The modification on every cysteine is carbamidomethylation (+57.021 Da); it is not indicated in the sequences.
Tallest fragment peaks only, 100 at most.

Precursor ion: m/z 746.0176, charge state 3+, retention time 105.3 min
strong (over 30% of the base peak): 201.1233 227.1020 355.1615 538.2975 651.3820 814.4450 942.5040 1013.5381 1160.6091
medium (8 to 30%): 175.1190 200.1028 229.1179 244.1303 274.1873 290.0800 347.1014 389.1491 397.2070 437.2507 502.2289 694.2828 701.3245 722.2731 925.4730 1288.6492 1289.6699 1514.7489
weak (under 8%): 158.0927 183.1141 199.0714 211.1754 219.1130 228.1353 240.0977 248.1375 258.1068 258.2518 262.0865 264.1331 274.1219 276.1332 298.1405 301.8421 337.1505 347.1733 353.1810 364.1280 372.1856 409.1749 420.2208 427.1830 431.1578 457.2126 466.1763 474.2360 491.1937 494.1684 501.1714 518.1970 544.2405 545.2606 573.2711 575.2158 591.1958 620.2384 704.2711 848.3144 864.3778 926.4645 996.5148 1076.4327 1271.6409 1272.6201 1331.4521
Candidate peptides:
  DLCEGFPEQFAQYLTYVR | very high
Monoisotopic mass: 2235.0307 Da
Matched intensity: 81%
Bonds covered: 12 of 17
Species: Sordaria macrospora
Neutral mass: 2235.031 Da
Peaks accounted for: y1 +R at 175.1190 | y2 +V at 274.1873 | y3 +Y at 437.2507 | y4 +T at 538.2975 | y5 +L at 651.3820 | y6 +Y at 814.4450 | y7 +Q at 942.5040 | y8 +A at 1013.5381 | y9 +F at 1160.6091 | b2 +DL at 229.1179 | b3 +C at 389.1491 | b5 +EG at 575.2158 | b9 at 1076.4327 | y1-NH3 at 158.0927 | y3-NH3 at 420.2208 | y7-NH3 at 925.4730 | y8-NH3 at 996.5148 | y10-NH3 at 1271.6409 | b6-H2O at 704.2711 | a2 at 201.1233 | internal AQ at 200.1028 | internal FA at 219.1130 | internal PE at 227.1020 | internal EQ-H2O at 240.0977 | internal QF-CO at 248.1375 | internal EQ at 258.1068 | internal CE-CO at 262.0865 | internal LC at 274.1219 | internal QF at 276.1332 | internal CE at 290.0800 | internal PEQ-H2O at 337.1505 | internal CEG at 347.1014 | internal QFA at 347.1733 | internal PEQ at 355.1615 | internal CEGF at 494.1684 | internal FPEQ at 502.2289 | internal PEQFAQ at 701.3245

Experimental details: The origin of the sample is Sordaria macrospora. Sample details: strain: R19027 (wild type); genotype: wild type; genome: PRJNA391581; material: mycelium; time: 7 days; medium: BMM liquid medium; method: trypsin digestion, pH 8. The protease here was trypsin.